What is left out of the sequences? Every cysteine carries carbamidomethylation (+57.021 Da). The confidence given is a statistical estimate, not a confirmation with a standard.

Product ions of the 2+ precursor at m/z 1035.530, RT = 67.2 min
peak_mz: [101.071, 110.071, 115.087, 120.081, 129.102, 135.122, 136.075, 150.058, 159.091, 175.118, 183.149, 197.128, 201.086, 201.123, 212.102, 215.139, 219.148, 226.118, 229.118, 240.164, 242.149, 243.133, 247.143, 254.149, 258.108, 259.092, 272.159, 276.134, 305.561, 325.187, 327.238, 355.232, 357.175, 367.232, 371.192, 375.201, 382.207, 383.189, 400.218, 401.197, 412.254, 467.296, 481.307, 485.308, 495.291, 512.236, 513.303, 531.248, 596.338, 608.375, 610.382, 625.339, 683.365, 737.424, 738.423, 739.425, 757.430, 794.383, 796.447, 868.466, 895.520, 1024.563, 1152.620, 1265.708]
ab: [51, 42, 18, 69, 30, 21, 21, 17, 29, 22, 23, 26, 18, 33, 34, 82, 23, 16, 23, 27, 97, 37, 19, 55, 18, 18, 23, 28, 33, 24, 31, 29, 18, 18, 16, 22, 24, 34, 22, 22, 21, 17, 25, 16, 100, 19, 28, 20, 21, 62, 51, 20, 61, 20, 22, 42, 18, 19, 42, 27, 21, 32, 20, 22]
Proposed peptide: VFQTEAELQEVISDLQSK(+6.02) (highly likely)
Chemical formula: C84[13C]6H146N22O33; Calculated monoisotopic mass: 2069.0624 Da; Bond coverage: 11 of 17; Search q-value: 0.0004; From protein: DNA repair protein RAD50 (Rad50, P70388); Precursor neutral mass: 2069.045 Da; Residues the ladder does not order: V1-F2, T4-E7, L15-Q16, S17-K18
Identified fragments:
240.16 → y2
481.31 → y4
596.34 → y5
683.37 → y6
796.45 → y7
895.52 → y8
1024.56 → y9
1152.62 → y10
1265.71 → y11
247.14 → b2
375.20 → b3
135.12 → y1-H2O
219.15 → a2
357.18 → internal-QEV
371.19 → internal-ELQ
101.07 → imm Q
120.08 → imm F

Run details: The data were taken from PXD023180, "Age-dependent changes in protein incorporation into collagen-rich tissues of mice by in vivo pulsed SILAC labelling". Source organism: Mus musculus. Male mice were fed a heavy-lysine SILAC diet for 3-week pulses at different ages (weaning to 7 weeks, with or without a 3-week light chase; 12–15 weeks; 42–45 weeks). The study measured new protein incorporation into cartilage, bone, skin and plasma to follow proteome turnover during skeletal growth and ageing. Conditions of this sample: treatment: pulsed SILAC heavy lysine diet. Proteins were digested with trypsin. The fragmentation method was HCD.